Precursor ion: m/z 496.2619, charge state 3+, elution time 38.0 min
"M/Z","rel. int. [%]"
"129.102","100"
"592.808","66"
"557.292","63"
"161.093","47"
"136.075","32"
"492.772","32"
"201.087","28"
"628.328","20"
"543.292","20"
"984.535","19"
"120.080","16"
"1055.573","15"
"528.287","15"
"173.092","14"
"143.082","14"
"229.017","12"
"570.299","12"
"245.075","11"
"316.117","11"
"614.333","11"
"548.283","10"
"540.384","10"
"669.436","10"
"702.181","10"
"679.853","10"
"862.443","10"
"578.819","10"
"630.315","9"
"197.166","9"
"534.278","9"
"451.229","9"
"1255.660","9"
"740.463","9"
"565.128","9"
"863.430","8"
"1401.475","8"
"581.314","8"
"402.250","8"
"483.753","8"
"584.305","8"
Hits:
1. KIKVAEDEAEAAAAA - confident
Modifications: none
Monoisotopic mass: 1485.7675 Da
Share of listed intensity explained: 50%
Bonds covered: 8 of 14
From protein: Amino acid transporter heavy chain SLC3A2 (SLC3A2, P08195)
Location: 145-159
Measured neutral mass: 1485.764 Da
Order taken from the database: I2-A5, D7-A9
Interpreted peaks: y2-H2O 143.082; y2 161.093; AE-CO internal 173.092; AE internal 201.087; ED internal 245.075; b9 2+ 492.772; b5 540.384; b10-H2O 2+ 548.283; b10 2+ 557.292; b11-NH3 2+ 584.305; b11 2+ 592.808; b12 2+ 628.328; b6 669.436; y14 2+ 679.853; b9 984.535; b12 1255.660

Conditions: The sample originates from Homo sapiens. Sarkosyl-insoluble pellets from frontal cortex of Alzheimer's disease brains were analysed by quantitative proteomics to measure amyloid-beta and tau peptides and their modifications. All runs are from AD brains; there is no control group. Experimental condition: material: frontal cortex; clinical group: Alzheimer's disease. Proteolysis: Lys-N. Instrument used: Orbitrap Eclipse. Fragmentation used: HCD.